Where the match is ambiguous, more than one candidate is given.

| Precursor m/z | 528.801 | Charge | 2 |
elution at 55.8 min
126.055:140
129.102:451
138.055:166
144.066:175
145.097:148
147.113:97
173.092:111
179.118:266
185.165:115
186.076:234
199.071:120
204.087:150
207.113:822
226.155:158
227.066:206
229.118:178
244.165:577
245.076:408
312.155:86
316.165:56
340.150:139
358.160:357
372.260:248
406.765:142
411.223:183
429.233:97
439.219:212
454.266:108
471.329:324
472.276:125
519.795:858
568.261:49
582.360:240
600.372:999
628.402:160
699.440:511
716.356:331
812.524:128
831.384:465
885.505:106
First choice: EDLVEVKPK
Confidence in the match: high, 99%
Modifications: none; Chemical formula: C47H81N11O16; Monoisotopic mass: 1055.5863 Da; Protein match: Plastin-3 (PLS3, P13797); Residues: 605-613; Order not fixed by the main ion series: E1-D2
Assigned peaks:
147.113: y1
244.165: y2
372.260: y3
471.329: y4
600.372: y5
699.440: y6
812.524: y7
406.765: y7^2+
245.076: b2
358.160: b3
129.102: y1-H2O
226.155: y2-H2O
582.360: y5-H2O
227.066: b2-H2O
340.150: b3-H2O
439.219: b4-H2O
568.261: b5-H2O
519.795: p-H2O^2+
229.118: internal DL
454.266: internal EVKP

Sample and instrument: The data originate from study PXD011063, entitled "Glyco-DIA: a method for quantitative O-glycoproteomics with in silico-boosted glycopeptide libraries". This sample is of Homo sapiens origin. Sample conditions: material: serum; depletion: top 12 abundant proteins depleted; extract: Jacalin lectin enrichment (T/Tn glycopeptides), high-pH fractionated. The protein sample was treated with trypsin for digestion. How were the spectra acquired? On Orbitrap Fusion, using HCD.